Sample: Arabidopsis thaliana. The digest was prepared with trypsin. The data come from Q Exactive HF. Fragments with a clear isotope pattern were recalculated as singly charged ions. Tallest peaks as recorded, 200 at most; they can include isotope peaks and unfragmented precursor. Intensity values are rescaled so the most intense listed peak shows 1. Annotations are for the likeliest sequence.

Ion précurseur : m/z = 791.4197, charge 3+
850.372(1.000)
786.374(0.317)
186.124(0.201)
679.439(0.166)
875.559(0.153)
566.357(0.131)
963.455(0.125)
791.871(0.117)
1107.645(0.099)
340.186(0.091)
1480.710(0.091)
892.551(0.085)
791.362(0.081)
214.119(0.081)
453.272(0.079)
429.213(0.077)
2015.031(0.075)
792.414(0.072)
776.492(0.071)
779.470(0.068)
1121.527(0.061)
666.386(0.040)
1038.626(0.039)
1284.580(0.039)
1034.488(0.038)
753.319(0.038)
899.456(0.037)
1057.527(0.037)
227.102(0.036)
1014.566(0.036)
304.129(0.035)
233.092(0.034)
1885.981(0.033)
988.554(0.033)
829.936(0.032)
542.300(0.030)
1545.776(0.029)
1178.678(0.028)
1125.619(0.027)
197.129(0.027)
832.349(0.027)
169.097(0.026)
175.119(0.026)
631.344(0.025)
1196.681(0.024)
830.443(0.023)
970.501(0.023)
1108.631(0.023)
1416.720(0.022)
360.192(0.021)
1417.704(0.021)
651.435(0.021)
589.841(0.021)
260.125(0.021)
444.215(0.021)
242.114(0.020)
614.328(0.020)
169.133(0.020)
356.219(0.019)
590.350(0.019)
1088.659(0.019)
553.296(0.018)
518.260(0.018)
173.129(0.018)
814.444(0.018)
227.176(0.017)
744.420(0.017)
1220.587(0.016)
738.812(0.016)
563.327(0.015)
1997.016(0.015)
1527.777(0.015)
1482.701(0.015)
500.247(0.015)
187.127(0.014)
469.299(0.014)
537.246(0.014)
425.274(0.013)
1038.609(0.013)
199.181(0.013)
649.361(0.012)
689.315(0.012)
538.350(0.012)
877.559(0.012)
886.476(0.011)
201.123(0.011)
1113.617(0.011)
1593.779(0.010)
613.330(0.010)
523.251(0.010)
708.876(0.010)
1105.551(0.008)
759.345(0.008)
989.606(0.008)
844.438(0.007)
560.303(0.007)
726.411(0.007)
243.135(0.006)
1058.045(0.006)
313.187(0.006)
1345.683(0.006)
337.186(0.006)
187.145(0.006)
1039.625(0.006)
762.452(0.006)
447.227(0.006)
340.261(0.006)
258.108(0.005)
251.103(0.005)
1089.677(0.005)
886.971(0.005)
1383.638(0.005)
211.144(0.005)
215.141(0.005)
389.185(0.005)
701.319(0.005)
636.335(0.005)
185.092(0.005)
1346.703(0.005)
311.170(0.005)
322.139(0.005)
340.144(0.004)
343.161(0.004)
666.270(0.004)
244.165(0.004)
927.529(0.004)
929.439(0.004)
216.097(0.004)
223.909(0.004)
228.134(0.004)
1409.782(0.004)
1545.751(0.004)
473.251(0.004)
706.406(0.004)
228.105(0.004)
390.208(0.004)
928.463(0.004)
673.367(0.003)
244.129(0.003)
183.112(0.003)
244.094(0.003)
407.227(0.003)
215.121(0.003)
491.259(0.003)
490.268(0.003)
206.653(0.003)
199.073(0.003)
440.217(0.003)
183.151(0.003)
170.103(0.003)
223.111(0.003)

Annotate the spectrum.
y1 +R 175.119 | y3 +QS 390.208 | y4 +M(+15.99) 537.246 | y6 +SE 753.319 | y7 +P 850.372 | y8 +L 963.455 | y9 +A 1034.488 | y10 +S 1121.527 | y11 +Y 1284.580 | y12 +V 1383.638 | y13 +P 1480.710 | y14 +L 1593.779 | b2 +NV 214.119 | b3 +P 311.170 | b4 +E 440.217 | b5 +L 553.296 | b6 +I 666.386 | b7 +I 779.470 | b8 +L 892.551 | b9 +P 989.606 | b10 +V 1088.659 | b13 +YSA 1409.782 | y4-H2O(2+) 260.125 | y7-CH4SO 786.374 | y7-H2O 832.349 | y8-CH4SO 899.456 | y9-CH4SO 970.501 | y10-CH4SO 1057.527 | y11-CH4SO 1220.587 | y13-CH4SO 1416.720 | b6-NH3 649.361 | a2 186.124 | internal VP-CO 169.133 | internal LP-CO 183.151 | internal PS 185.092 | internal VP 197.129 | internal LI-CO 199.181 | internal LP 211.144 | internal EL-CO 215.141 | internal QS 216.097 | internal PE 227.102 | internal LI 227.176 | internal YS-H2O 233.092 | internal EL 243.135 | internal YS 251.103 | internal YSA-H2O 304.129 | internal YSA 322.139 | internal PEL 340.186 | internal LII 340.261 | internal ELI 356.219 | internal PVY 360.192 | internal PVYS 447.227 | internal PELI 453.272 | internal ELII 469.299 | internal PVYSA 518.260 | internal PELII 566.357 | internal PVYSAL 631.344 | internal PELIIL 679.439 | a2 isotope 187.127 | b2 isotope 215.121 | internal PE isotope 228.105

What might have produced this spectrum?
#1 NVPELIILPVYSALPSEM(+15.99)QSR (0.99)

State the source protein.
Probable pre-mRNA-splicing factor ATP-dependent RNA helicase DEAH5 (At3g26560, Q38953), residues 753 to 773; it is shared, with other genes numbering 2.

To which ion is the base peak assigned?
The signal at m/z 850.372 is annotated y7: the last 7 residues (PSEMQSR), charge 1+.